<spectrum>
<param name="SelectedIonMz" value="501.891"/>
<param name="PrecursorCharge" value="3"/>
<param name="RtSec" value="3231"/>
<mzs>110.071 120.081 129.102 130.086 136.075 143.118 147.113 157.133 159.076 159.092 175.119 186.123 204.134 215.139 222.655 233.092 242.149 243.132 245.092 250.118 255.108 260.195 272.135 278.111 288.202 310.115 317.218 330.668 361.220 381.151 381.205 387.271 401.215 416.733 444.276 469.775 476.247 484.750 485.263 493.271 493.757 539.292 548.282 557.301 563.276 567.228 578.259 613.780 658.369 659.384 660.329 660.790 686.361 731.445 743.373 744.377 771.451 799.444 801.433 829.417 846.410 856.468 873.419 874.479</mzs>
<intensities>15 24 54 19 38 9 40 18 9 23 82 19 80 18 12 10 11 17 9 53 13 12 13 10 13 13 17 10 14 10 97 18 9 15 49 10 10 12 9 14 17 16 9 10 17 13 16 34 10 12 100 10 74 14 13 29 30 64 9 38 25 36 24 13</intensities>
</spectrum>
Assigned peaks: 175.119 [y1]; 361.220 [y3]; 476.247 [y4]; 563.276 [y5]; 660.329 [y6]; 330.668 [y6++]; 846.410 [y7]; 578.259 [y10++]; 613.780 [y11++]; 278.111 [b2]; 250.118 [a2]; 310.115 [internal GDH]; 381.151 [internal AGDH]; 110.071 [H immonium]; 136.075 [Y immonium]; 159.092 [W immonium]
Matches:
1) NYAGDHWPSDVSR, near certain, 99%
Mods: none; Molecular formula: C65H90N20O22; Monoisotopic mass: 1502.6539 Da; Share of listed intensity explained: 30%; Observed mass: 1502.651 Da

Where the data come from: Proteins were proteolysed with trypsin. These are HCD spectra acquired on Orbitrap Exploris 480.